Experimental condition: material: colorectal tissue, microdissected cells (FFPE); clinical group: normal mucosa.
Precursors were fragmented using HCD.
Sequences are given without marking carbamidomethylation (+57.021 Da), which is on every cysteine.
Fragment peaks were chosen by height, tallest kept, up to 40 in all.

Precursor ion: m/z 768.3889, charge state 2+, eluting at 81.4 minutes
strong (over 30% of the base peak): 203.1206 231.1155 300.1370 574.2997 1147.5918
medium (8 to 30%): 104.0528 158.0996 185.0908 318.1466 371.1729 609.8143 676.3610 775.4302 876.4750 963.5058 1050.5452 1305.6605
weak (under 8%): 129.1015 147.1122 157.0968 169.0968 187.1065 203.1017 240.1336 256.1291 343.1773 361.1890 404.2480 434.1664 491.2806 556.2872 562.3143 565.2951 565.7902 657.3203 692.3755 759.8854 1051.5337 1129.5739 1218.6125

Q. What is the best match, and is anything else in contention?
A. MVSAPSSTVNASASVK
Probability: 99%

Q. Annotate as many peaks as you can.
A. 104.0528 (imm. M), 129.1015 (y1-H2O), 147.1122 (y1), 157.0968 (int(PS-CO)), 169.0968 (int(AP)), 185.0908 (int(PS)), 187.1065 (int(VS)), 203.1206 (a2), 231.1155 (b2), 256.1291 (int(SAP)), 300.1370 (b3-H2O), 318.1466 (b3), 371.1729 (b4-H2O), 404.2480 (y4), 491.2806 (y5), 562.3143 (y6), 565.2951 (y12-H2O++), 565.7902 (y12-NH3++), 574.2997 (y12++), 609.8143 (y13++), 676.3610 (y7), 775.4302 (y8), 876.4750 (y9), 963.5058 (y10), 1050.5452 (y11), 1129.5739 (y12-H2O), 1147.5918 (y12), 1305.6605 (y14)

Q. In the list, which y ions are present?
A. y1, y4, y5, y6, y7, y8, y9, y10, y11, y12, y13 and y14.

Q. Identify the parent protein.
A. Ensconsin (MAP7, Q14244), residues 453 to 468.

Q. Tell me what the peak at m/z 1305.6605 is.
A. For m/z 1305.6605, the assignment is y14: the last 14 residues (SAPSSTVNASASVK), charge 1+.

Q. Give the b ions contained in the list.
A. b2 and b3.